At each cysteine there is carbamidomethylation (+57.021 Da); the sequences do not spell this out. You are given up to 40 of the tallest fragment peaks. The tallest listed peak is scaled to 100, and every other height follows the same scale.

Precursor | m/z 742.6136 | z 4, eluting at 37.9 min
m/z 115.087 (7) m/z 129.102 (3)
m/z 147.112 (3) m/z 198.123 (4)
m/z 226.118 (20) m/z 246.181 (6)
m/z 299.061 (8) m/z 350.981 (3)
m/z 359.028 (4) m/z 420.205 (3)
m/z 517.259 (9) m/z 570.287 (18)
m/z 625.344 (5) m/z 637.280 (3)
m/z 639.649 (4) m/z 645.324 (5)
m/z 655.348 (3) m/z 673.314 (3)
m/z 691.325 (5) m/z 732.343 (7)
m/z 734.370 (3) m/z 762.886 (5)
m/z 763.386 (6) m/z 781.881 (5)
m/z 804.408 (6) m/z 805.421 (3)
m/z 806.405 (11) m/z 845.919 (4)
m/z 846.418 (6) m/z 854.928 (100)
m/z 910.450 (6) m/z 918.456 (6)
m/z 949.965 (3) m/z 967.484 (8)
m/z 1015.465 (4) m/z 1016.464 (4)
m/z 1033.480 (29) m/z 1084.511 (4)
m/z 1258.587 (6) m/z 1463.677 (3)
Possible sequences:
1. KSSDVSSLNDPQPSGNLRPPQEEEEVK isolated at M+1 (good, 90%)
Mods: none
Molecular formula: C123H200N36O49
Calculated mass: 2965.4265 Da
Explained intensity: 84%
Backbone bonds with an ion: 12 of 26
Residues whose order the peaks leave open: K1-V5, P11-Q12, N16-R18, P19-E25
Identified fragments: 129.102: y1-H2O, 147.112: y1, 198.123: b2-H2O, 226.118: int PQ, 246.181: y2, 517.259: b5, 570.287: y15^3, 625.344: int PSGNLR, 645.324: y17^3, 673.314: b7-H2O, 691.325: b7, 734.370: y12^2, 762.886: y13^2, 763.386: y13^2 13C, 804.408: b8, 806.405: y14^2, 845.919: y15-H2O^2, 846.418: y15-NH3^2, 854.928: y15^2, 910.450: y16-NH3^2, 918.456: b9, 967.484: y17^2, 1015.465: b10-H2O, 1016.464: b10-H2O 13C, 1033.480: b10, 1084.511: y9, 1258.587: b12

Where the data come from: Sampled organism(s): Homo sapiens. Peptide fragmentation: HCD.